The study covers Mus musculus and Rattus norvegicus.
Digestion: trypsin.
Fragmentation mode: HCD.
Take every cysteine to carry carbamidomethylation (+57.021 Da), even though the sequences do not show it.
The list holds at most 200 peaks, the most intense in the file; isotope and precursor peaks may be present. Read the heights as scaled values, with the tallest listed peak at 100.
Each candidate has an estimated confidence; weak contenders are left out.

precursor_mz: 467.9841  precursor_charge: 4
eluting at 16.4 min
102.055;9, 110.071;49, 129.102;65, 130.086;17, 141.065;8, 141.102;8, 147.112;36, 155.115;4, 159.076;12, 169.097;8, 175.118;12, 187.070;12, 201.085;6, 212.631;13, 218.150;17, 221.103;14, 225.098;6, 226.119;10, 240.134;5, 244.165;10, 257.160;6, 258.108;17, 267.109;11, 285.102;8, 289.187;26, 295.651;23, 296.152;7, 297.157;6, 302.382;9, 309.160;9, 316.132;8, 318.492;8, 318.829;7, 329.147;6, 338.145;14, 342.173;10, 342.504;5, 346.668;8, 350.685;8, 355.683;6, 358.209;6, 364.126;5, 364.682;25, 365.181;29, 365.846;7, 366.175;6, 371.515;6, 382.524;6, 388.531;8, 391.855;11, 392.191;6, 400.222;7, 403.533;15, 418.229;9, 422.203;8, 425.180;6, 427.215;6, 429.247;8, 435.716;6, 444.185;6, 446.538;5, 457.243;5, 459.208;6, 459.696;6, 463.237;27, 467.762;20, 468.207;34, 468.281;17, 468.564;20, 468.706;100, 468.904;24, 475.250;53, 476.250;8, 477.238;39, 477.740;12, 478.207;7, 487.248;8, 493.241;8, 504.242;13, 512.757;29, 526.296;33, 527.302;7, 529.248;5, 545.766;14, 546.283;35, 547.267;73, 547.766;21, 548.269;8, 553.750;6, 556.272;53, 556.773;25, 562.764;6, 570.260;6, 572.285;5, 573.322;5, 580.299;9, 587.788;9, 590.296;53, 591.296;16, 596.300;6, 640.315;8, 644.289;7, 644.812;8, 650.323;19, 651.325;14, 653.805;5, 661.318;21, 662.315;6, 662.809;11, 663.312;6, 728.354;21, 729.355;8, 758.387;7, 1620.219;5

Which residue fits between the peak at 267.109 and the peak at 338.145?
The spacing comes out at 71.036. That corresponds to alanine (A), residue mass 71.037.

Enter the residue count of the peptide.
A total of 17 residues.

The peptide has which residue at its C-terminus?
Lysine [K].

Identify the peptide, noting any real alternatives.
HEARPHPQASPAPAM[Oxidation]QK [0.99]

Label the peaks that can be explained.
ion	m/z
imm E	102.055
imm H	110.071
y1-H2O	129.102
y1-NH3	130.086
AS-H2O internal	141.065
PA-CO internal	141.102
y1	147.112
AS internal	159.076
PA internal	169.097
EA internal	201.085
PQ internal	226.119
APA internal	240.134
y2-H2O	257.160
b2	267.109
y5²⁺	295.651
y5²⁺+i	296.152
PQA internal	297.157
PAM[Oxidation] internal	316.132
b8³⁺	318.492
b8³⁺+i	318.829
b3	338.145
b9³⁺	342.173
b9³⁺+i	342.504
b6-H2O²⁺	355.683
y3-CH4SO	358.209
b6²⁺	364.682
b11³⁺	403.533
y3	422.203
b12³⁺	427.215
y4-CH4SO	429.247
PAM[Oxidation]Q internal	444.185
b8²⁺	477.238
b8²⁺+i	477.740
y4	493.241
b9-NH3²⁺	504.242
b9²⁺	512.757
y5-CH4SO	526.296
y5-CH4SO+i	527.302
b10-H2O²⁺	547.267
b10-H2O²⁺+i	547.766
b10-H2O²⁺+2i	548.269
b10²⁺	556.272
b10²⁺+i	556.773
y11-NH3²⁺	562.764
y5	590.296
y5+i	591.296
b12²⁺	640.315
b6	728.354
b6+i	729.355
y7	758.387

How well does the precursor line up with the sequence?
Compared with the calculated m/z (467.9851), the error amounts to -2.1 ppm.